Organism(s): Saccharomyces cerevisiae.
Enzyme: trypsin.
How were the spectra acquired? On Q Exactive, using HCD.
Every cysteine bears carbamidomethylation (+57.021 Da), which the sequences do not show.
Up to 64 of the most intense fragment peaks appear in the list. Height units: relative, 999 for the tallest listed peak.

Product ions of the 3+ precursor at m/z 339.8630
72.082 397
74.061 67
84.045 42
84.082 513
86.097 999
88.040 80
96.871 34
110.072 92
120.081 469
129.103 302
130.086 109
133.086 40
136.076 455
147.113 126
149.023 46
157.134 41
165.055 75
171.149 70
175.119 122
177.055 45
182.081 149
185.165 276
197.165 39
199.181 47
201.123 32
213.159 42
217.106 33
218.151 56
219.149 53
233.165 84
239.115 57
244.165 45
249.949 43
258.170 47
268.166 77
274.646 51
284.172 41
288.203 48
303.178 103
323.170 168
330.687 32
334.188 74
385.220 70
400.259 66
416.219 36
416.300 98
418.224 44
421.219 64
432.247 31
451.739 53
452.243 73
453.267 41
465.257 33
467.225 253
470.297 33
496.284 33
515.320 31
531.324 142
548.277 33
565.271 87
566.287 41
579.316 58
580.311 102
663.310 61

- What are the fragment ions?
  y1(2+) 74.061, imm K-NH3 84.082, imm L/I 86.097, imm D 88.040, imm H 110.072, y1-H2O 129.103, y1-NH3 130.086, imm Y 136.076, y1 147.113, y4(2+) 274.646, y2 284.172, precursor-NH3(3+) 334.188, y3 385.220, b4-NH3 453.267, b4 470.297, y4 548.277, y5 663.310

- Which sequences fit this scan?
  #1 KILDYTHK 99%

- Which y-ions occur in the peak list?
  y1, y2, y3, y4 and y5.

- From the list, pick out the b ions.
  b4.